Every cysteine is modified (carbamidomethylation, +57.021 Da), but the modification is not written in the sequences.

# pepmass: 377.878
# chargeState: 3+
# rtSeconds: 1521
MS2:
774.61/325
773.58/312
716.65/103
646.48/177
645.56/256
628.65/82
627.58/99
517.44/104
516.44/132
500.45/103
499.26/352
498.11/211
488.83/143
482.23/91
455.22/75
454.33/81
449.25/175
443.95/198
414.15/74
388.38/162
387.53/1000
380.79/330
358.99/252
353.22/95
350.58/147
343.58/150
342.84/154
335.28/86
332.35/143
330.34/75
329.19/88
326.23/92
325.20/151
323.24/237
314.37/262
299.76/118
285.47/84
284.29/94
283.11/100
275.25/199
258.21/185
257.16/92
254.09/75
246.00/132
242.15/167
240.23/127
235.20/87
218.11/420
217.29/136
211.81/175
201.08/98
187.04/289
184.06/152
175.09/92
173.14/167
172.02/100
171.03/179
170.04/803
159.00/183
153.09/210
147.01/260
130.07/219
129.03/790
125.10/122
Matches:
#1 NMIGAEQLKK, high
Modifications: none
Chemical formula: C48H86N14O15S
Theoretical neutral mass: 1130.6118 Da
Explained intensity: 32%
Bonds covered: 6 of 9
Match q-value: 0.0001
Residues the ladder does not order: N1-M2, G4-A5, Q7-L8
Peak labels: 147.01 y1, 275.25 y2, 516.44 y4, 645.56 y5, 323.24 y5 2+, 773.58 y7, 387.53 y7 2+, 443.95 y8 2+, 246.00 b2, 129.03 y1-H2O, 218.11 a2

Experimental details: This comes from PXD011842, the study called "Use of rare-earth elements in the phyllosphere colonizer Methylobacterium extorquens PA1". The sample was prepared from Methylorubrum extorquens PA1. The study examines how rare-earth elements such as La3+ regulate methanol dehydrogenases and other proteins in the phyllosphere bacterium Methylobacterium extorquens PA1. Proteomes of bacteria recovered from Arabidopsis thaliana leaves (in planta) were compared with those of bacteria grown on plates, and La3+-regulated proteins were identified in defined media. Sample details: strain: PA1; material: bacterial cells. enzyme=trypsin. The instrument in this experiment was Orbitrap Fusion; ions were fragmented by HCD. Fragment tolerance: 0.5 m/z.